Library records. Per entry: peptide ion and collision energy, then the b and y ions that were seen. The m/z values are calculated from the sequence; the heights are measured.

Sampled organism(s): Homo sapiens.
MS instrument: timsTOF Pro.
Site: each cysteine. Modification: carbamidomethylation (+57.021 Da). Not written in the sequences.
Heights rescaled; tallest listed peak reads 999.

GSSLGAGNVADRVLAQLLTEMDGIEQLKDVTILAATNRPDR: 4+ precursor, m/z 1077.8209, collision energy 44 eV
232.093   999 [b3]
684.865   496 [b15++]
785.439   785 [y14++]
805.436   892 [b17++]
841.981   595 [y15++]
1055.584   808 [y19++]
1085.533   442 [b12]
1178.618   587 [y21++]
1184.602   297 [b13]
1243.139   450 [y22++]
1491.764   442 [b29++]

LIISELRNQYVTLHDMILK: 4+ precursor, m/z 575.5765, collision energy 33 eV
260.197   950 [y2]
504.321   344 [y4]
535.307   975 [y9++]
619.348   426 [y5]
756.407   434 [y6]
869.491   737 [y7]
872.482   655 [y14++]
937.004   467 [y15++]
970.539   369 [y8]
980.520   999 [y16++]
1037.062   557 [y17++]
1069.607   508 [y9]
1093.604   573 [y18++]

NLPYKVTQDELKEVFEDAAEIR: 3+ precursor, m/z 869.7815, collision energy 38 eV
228.134   589 [b2]
288.203   619 [y2]
325.187   559 [b3]
417.246   656 [y3]
488.250   723 [b4]
488.283   537 [y4]
559.320   656 [y5]
594.798   410 [b10++]
653.836   895 [y11++]
674.347   336 [y6]
710.378   656 [y12++]
715.388   179 [b12++]
715.414   626 [b6]
774.899   440 [y13++]
779.909   827 [b13++]
803.389   999 [y7]
829.443   462 [b14++]
832.412   75 [y14++]
950.458   656 [y8]
996.500   597 [y17++]
1049.526   597 [y9]
1059.547   350 [b9]
1060.547   820 [y18++]
1142.079   649 [y19++]
1160.571   403 [b20++]
1178.569   350 [y10]
1190.605   760 [y20++]
1306.664   164 [y11]

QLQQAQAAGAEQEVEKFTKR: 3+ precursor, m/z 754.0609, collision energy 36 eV
569.304   663 [b5]
647.344   981 [y10++]
711.373   725 [y12++]
782.410   999 [y14++]
881.958   699 [y16++]
945.987   433 [y17++]
1010.016   707 [y18++]
1164.637   80 [y9]

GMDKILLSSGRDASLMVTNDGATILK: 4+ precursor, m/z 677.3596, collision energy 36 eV
474.329   566 [y4]
545.275   360 [b5]
545.366   316 [y5]
579.819   764 [b11++]
602.387   816 [y6]
658.359   419 [b6]
672.851   999 [b13++]
716.367   624 [b14++]
772.909   859 [b15++]
831.457   970 [y8]
838.429   588 [b16++]
852.951   66 [y16++]
858.475   132 [b8]
932.505   448 [y9]
938.487   66 [b18++]
1002.529   529 [b10]
1167.575   66 [b23++]